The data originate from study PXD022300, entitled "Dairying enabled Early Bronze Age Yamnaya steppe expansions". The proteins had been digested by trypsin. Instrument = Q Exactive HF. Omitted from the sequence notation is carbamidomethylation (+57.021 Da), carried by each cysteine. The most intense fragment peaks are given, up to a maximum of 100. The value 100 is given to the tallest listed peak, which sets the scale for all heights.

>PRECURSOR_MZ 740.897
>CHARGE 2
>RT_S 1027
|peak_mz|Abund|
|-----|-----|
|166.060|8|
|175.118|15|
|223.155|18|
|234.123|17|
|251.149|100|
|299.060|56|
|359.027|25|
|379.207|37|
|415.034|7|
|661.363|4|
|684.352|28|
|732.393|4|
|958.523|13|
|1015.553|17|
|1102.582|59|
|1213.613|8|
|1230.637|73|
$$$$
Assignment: LHQSGPTVSQTVAR (99%)
Modifications: none
Chemical formula: C62H105N21O21
Calculated monoisotopic mass: 1479.7794 Da
Explained intensity: 76%
Backbone bonds with an ion: 7 of 13
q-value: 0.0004
Observed mass: 1479.779 Da
Residues whose order the peaks leave open: P6-V8, S9-A13
Fragment ions: y(1) at 175.118, y(6) at 661.363, y(9) at 958.523, y(10) at 1015.553, y(11) at 1102.582, y(12) at 1230.637, y(13)++ at 684.352, b(2) at 251.149, b(3) at 379.207, y(12)-NH3 at 1213.613, a(2) at 223.155